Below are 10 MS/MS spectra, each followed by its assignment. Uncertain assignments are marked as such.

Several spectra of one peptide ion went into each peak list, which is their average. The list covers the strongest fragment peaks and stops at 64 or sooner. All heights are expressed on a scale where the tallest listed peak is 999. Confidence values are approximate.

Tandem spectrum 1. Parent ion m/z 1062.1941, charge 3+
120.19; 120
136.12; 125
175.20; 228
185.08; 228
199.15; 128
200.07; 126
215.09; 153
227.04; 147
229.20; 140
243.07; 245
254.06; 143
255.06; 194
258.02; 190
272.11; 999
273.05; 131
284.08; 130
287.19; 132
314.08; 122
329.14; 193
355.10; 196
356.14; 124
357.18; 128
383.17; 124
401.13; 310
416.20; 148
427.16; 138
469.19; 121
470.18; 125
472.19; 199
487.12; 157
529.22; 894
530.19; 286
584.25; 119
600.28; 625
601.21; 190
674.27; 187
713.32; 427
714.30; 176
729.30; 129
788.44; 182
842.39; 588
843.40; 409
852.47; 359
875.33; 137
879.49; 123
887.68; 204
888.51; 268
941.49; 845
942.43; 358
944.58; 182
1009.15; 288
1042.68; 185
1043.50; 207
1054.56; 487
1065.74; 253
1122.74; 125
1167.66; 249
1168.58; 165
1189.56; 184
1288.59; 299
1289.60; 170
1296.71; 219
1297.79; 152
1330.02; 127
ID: ALTDC[+57.0215]LNSGQEVSAQ[+0.9840]EALELLVELAGAEPR 85%; or ALTDC[+57.0215]LNSGQ[+0.9840]EVSAQEALELLVELAGAEPR 10%
The doubt is over which residue is modified.
Formula: C134H222N36O51S
Cleavages seen: 17 of 29
Labelled peaks (best match): 272.11 -> y(2) | 529.22 -> y(5) | 941.49 -> y(9) | 600.28 -> y(6) | 842.39 -> y(8) | 1054.56 -> y(10) | 713.32 -> y(7) | 843.40 -> y(8)+i | 942.43 -> y(9)+i | 401.13 -> y(3) or b(4) | 1288.59 -> b(12) | 530.19 -> y(5)+i | 888.51 -> b(17)^2 | 1167.66 -> y(11) | 185.08 -> b(2) | 175.20 -> y(1) | 1296.71 -> y(12) | 1043.50 -> b(10)-17 | 472.19 -> y(4) | 255.06 -> y(2)-17 | 601.21 -> y(6)+i | 674.27 -> b(6) | 1189.56 -> b(11) | 788.44 -> b(15)^2 or b(7) | 714.30 -> y(7)+i | 1289.60 -> b(12)+i | 1168.58 -> y(11)+i | 1297.79 -> y(12)+i | 875.33 -> b(8) | 357.18 -> y(7)^2 | 1122.74 -> b(21)^2 | 383.17 -> b(4)-18 or y(3)-18 | 879.49 -> b(17)-18^2 | 584.25 -> y(11)^2

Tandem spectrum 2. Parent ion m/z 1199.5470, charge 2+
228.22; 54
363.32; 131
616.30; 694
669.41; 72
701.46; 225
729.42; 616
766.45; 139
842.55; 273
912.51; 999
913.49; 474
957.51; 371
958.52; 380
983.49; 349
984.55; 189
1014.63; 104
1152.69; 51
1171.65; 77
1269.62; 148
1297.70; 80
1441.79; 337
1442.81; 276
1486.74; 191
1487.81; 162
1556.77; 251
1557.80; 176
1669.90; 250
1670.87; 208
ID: DSEFHLLDGSSVQAPFMSSTDK 90%
Formula: C103H156N26O38S
Cleavages seen: 9 of 21
Labelled peaks: 912.51 -> y(8) | 616.30 -> b(5) | 729.42 -> b(6) | 913.49 -> y(8)+i | 957.51 -> b(8) | 983.49 -> y(9) | 1441.79 -> y(14) | 1442.81 -> y(14)+i | 842.55 -> b(7) | 1556.77 -> y(15) | 1669.90 -> y(16) | 701.46 -> a(6) | 1670.87 -> y(16)+i | 1486.74 -> b(14) | 984.55 -> y(9)+i | 1557.80 -> y(15)+i | 1487.81 -> b(14)+i | 1269.62 -> b(12)-18 | 363.32 -> y(3) | 1014.63 -> b(9) | 1297.70 -> y(12) | 1171.65 -> b(11)-17

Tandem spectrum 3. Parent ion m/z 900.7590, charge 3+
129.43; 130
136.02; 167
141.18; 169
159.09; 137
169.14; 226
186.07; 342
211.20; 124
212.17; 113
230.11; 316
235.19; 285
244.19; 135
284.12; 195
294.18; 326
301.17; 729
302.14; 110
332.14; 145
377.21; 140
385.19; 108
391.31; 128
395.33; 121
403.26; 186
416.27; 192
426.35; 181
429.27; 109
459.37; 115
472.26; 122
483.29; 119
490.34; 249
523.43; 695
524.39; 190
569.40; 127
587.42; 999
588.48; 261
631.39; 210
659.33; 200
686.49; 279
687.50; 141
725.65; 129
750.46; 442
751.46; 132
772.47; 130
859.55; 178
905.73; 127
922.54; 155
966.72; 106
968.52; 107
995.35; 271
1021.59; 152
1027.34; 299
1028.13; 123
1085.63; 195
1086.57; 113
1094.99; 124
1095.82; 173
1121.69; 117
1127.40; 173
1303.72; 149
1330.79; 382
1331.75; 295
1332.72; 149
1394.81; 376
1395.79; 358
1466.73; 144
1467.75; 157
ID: ANDFSLGWFMHPLVYGDYPPVM[+15.9949]K 99%
Formula: C128H178N28O33S2
Cleavages seen: 12 of 22
Labelled peaks: 587.42 -> y(5) | 301.17 -> b(3) | 750.46 -> y(6) | 1394.81 -> y(12) | 1395.79 -> y(12)+i | 186.07 -> b(2) | 294.18 -> y(2) | 1027.34 -> y(17)^2 | 588.48 -> y(5)+i | 490.34 -> y(4) | 169.14 -> b(2)-17 | 631.39 -> b(6)-17 | 1085.63 -> y(9) | 284.12 -> b(3)-17 | 1127.40 -> y(19)^2 | 136.02 -> Imm-Y | 922.54 -> y(8) | 1021.59 -> b(9)-17 | 159.09 -> Imm-W | 751.46 -> y(6)+i | 905.73 -> y(15)^2 | 569.40 -> y(5)-18 | 472.26 -> y(4)-18 | 1086.57 -> y(9)+i

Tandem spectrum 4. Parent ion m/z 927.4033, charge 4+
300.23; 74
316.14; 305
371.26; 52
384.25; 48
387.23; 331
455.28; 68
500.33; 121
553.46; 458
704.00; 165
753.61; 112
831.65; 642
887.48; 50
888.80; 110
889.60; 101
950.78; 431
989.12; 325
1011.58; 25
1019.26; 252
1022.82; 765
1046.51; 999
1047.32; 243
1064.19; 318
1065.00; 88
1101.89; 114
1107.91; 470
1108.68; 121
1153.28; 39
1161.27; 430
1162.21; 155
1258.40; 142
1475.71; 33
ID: DAEALAATDSC[+57.0215]SGHGQVFLDGVVGEDGRPGC[+57.0215]EC[+57.0215]NR 90%
Formula: C148H232N48O58S3
Cleavages seen: 14 of 34
Labelled peaks: 1046.51 -> y(29)^3 | 1022.82 -> y(28)^3 | 831.65 -> y(15)^2 | 1107.91 -> y(31)^3 | 950.78 -> y(26)^3 | 1161.27 -> y(21)^2 | 387.23 -> b(4) | 989.12 -> y(27)^3 | 316.14 -> b(3) | 1019.26 -> y(18)^2 | 704.00 -> y(12)^2 | 1258.40 -> y(23)^2 | 500.33 -> b(5) | 753.61 -> y(13)^2 | 888.80 -> y(16)^2

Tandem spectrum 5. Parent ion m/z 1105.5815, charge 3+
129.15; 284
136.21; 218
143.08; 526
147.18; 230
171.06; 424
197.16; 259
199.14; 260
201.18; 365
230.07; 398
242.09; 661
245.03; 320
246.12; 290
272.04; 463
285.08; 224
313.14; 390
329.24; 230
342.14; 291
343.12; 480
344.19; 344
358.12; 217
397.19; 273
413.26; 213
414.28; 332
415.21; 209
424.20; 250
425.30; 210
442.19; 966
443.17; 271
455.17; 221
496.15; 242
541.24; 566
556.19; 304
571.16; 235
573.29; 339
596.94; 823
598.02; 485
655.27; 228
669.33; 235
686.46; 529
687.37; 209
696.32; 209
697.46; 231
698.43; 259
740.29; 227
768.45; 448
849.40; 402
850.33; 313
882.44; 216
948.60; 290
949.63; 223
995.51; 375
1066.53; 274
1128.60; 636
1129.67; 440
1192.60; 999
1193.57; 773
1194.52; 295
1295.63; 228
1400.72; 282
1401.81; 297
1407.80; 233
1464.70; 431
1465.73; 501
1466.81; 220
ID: AVAAEVGGLNIANDVTQ[+0.9840]LIGNTPM[+15.9949]VYLNNVVK 50%; or AVAAEVGGLNIAN[+0.9840]DVTQLIGNTPM[+15.9949]VYLNNVVK 25%; or AVAAEVGGLNIANDVTQLIGN[+0.9840]TPM[+15.9949]VYLNNVVK 20%
The doubt is over which residue is modified.
Labelled peaks (best match): 1192.60 -> y(10) | 442.19 -> b(5) | 596.94 -> y(10)^2 | 1193.57 -> y(10)+i | 242.09 -> b(3) | 541.24 -> b(6) | 686.46 -> y(6) | 143.08 -> a(2) | 768.45 -> b(9) | 1464.70 -> y(13) | 171.06 -> b(2) | 849.40 -> y(7) | 230.07 -> y(4)^2 | 313.14 -> b(4) | 995.51 -> b(11) | 573.29 -> y(5) | 948.60 -> y(8) | 246.12 -> y(2) | 129.15 -> y(1)-18 | 1066.53 -> b(12) | 443.17 -> b(5)+i | 424.20 -> b(5)-18 | 669.33 -> y(6)-17 | 1407.80 -> y(12) | 147.18 -> y(1) | 1295.63 -> b(14) | 655.27 -> b(8) | 949.63 -> y(8)+i | 136.21 -> Imm-Y | 882.44 -> b(10) | 687.37 -> y(6)+i

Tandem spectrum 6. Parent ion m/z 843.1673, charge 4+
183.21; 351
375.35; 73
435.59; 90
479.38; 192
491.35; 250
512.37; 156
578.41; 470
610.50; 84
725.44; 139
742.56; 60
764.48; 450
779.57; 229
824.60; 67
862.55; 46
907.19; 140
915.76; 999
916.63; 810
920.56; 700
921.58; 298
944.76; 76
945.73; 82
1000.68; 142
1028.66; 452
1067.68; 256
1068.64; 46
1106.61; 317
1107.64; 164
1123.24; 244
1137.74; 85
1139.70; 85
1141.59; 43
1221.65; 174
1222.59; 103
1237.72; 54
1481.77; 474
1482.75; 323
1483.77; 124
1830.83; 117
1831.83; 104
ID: DLLHWLHLPLAMVPDHPYDAN[+0.9840]GVWSGSATR 90%
Formula: C154H225N41O43S
Cleavages seen: 11 of 29
Labelled peaks: 915.76 -> y(17)^2 or b(7) | 920.56 -> y(9) | 1481.77 -> y(14) | 578.41 -> y(6) | 1028.66 -> b(8) | 764.48 -> y(7) | 1482.75 -> y(14)+i | 1106.61 -> y(11) | 921.58 -> y(9)+i | 491.35 -> y(5) | 1123.24 -> y(21)^2 | 479.38 -> b(4) | 1221.65 -> y(12) | 1107.64 -> y(11)+i | 1000.68 -> a(8) | 907.19 -> y(17)-18^2 | 1830.83 -> y(17) | 1831.83 -> y(17)+i | 1222.59 -> y(12)+i

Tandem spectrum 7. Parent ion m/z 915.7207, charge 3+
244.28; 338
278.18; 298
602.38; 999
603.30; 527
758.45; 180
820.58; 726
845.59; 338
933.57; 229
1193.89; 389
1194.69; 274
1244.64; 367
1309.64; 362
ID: DPM[+15.9949]QDELGNQGHVSM[+15.9949]NNEDVGGQNK 60%
Labelled peaks: 602.38 -> y(6) | 1193.89 -> y(22)^2

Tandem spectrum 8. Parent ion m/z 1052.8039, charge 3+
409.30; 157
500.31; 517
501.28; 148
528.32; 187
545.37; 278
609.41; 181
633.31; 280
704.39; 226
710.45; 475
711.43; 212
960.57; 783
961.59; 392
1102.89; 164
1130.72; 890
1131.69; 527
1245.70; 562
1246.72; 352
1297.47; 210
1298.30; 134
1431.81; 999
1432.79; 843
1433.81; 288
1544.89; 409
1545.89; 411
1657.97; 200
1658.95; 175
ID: C[+57.0215]GM[+15.9949]AGASAC[+57.0215]ADPGNYLIWDGIHLTEAAYR 90%
Formula: C135H202N38O44S3
Cleavages seen: 11 of 28
Labelled peaks: 1431.81 -> y(12) | 1130.72 -> y(10) | 1432.79 -> y(12)+i | 960.57 -> y(8) | 1245.70 -> y(11) | 1131.69 -> y(10)+i | 710.45 -> y(6) | 1545.89 -> y(13)+i | 1544.89 -> y(13) | 961.59 -> y(8)+i | 1246.72 -> y(11)+i | 633.31 -> b(7)-18 | 704.39 -> b(8)-18 | 711.43 -> y(6)+i | 1297.47 -> y(23)^2 | 1657.97 -> y(14) | 609.41 -> y(5) | 1658.95 -> y(14)+i | 1102.89 -> y(19)^2 | 409.30 -> y(3)

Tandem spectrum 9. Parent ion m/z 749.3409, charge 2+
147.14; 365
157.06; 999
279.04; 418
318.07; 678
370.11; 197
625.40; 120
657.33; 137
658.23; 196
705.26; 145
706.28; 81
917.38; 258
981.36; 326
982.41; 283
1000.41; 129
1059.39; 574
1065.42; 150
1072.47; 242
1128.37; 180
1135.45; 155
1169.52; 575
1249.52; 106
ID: AINAM[+15.9949]EM[+15.9949]NMEALK 75%; or AINAM[+15.9949]EMNM[+15.9949]EALK 10%
The doubt is over which residue is modified.
Labelled peaks (best match): 157.06 -> a(2) | 147.14 -> y(1) | 981.36 -> y(8) | 370.11 -> b(4) | 1128.37 -> y(9) | 705.26 -> y(6) | 657.33 -> y(11)^2 | 706.28 -> y(6)+i

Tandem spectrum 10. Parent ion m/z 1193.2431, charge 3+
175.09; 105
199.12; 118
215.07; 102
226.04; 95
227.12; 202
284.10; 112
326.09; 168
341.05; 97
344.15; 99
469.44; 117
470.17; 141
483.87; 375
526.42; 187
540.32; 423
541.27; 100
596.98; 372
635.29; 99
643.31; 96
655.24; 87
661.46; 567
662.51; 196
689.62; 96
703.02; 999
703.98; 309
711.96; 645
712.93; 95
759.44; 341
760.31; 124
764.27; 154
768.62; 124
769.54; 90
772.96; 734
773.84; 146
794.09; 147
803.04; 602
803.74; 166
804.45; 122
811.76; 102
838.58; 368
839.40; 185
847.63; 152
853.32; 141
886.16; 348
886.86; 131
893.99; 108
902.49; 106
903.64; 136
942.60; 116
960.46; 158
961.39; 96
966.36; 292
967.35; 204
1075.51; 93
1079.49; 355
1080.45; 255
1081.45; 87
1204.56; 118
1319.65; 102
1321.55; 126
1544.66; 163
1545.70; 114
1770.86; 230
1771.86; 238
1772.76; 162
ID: AMASHHSMIILETLSAIPEPQ[+0.9840]DEDTSEQLLNR 99%
Formula: C151H245N41O55S2
Cleavages seen: 16 of 31
Labelled peaks: 711.96 -> b(13)^2 | 661.46 -> b(12)^2 | 540.32 -> b(10)^2 | 483.87 -> b(9)^2 | 596.98 -> b(11)^2 | 838.58 -> b(16)-18^2 | 1079.49 -> b(10) | 966.36 -> b(9) | 1080.45 -> b(10)+i | 967.35 -> b(9)+i | 960.46 -> y(8) | 847.63 -> b(16)^2 | 470.17 -> a(5) | 853.32 -> b(8) | 1321.55 -> b(12) | 768.62 -> b(14)^2 | 1204.56 -> y(10) | 175.09 -> y(1) | 811.76 -> b(15)^2 | 1319.65 -> y(11) | 635.29 -> b(6) | 961.39 -> y(8)+i | 643.31 -> y(5) | 1075.51 -> y(9)

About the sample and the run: Taxon: Zea mays. The technique used to fragment the peptides was HCD. Low-resolution MS/MS; allow 0.5 m/z on fragment masses.